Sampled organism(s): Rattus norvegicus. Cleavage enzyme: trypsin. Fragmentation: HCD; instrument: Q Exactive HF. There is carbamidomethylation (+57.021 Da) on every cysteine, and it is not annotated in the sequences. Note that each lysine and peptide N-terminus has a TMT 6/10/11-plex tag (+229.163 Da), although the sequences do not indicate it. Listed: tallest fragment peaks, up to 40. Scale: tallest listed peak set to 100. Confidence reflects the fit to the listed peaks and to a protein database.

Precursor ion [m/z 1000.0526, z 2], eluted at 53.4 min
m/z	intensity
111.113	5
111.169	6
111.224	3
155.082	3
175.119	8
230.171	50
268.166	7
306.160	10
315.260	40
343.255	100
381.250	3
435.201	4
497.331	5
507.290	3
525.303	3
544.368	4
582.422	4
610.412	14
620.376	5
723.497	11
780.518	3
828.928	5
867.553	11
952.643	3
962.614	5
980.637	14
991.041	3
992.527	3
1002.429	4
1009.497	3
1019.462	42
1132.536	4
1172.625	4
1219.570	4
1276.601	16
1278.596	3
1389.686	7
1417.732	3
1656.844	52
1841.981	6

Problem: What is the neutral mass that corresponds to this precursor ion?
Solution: M = (m/z − 1.00728) × 2 = 1998.091 Da.

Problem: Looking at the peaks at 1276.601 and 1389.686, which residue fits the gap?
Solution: The observed gap, 113.085, agrees with the residue mass of leucine or isoleucine (L/I), 113.084.

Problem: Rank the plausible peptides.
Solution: LPGLIGSIPGPFGEEMR 0.99

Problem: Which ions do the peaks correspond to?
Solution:
* 155.08 = int PG
* 175.12 = y1
* 230.17 = intact tag
* 268.17 = int PGL
* 306.16 = y2
* 315.26 = a1
* 343.26 = b1
* 381.25 = int PGLI
* 435.20 = y3
* 497.33 = b3
* 525.30 = int PGLIGS
* 582.42 = a4
* 610.41 = b4
* 723.50 = b5
* 780.52 = b6
* 828.93 = y16²⁺
* 867.55 = b7
* 952.64 = a8
* 980.64 = b8
* 991.04 = p-H2O²⁺
* 1002.43 = y9-NH3
* 1019.46 = y9
* 1219.57 = y11
* 1276.60 = y12
* 1389.69 = y13
* 1656.84 = y16

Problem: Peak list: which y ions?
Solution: y1, y2, y3, y9, y11, y12, y13 and y16.

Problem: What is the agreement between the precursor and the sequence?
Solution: Error +4.8 ppm vs. calculated m/z 1000.0478.

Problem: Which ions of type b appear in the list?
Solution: b1, b3, b4, b5, b6, b7 and b8.